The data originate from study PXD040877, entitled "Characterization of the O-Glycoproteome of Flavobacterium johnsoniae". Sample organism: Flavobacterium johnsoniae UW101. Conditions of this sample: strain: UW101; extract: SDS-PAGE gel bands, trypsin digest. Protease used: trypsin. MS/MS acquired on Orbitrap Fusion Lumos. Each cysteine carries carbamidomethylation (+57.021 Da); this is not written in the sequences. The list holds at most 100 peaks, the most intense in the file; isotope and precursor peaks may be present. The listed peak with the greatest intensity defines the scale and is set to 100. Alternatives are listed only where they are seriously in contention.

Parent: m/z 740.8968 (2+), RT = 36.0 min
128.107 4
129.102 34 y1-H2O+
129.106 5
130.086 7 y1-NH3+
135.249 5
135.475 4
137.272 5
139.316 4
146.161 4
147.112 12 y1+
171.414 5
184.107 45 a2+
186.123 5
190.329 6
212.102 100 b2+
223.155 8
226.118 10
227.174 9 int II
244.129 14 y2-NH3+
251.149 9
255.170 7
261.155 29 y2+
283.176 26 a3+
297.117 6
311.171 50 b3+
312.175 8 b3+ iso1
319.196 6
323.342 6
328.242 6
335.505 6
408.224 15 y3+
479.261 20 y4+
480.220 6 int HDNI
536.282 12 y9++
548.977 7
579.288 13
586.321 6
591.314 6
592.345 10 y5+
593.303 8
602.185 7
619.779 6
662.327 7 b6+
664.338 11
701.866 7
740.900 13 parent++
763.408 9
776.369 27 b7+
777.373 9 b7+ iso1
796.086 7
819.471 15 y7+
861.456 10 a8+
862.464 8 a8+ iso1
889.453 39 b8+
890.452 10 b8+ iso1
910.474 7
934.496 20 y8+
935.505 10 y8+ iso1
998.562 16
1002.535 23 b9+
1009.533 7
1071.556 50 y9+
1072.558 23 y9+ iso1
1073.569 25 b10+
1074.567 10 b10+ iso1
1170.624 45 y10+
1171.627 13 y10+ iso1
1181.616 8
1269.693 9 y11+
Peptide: (+26)-NAVVHDNIIAFNK
ID confidence: 85%
Calculated mass: 1479.7834 Da | Explained intensity: 76% | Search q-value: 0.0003 | Taxon: Flavobacterium johnsoniae | Measured neutral mass: 1479.779 Da | Stretches of unproven order: N1-A2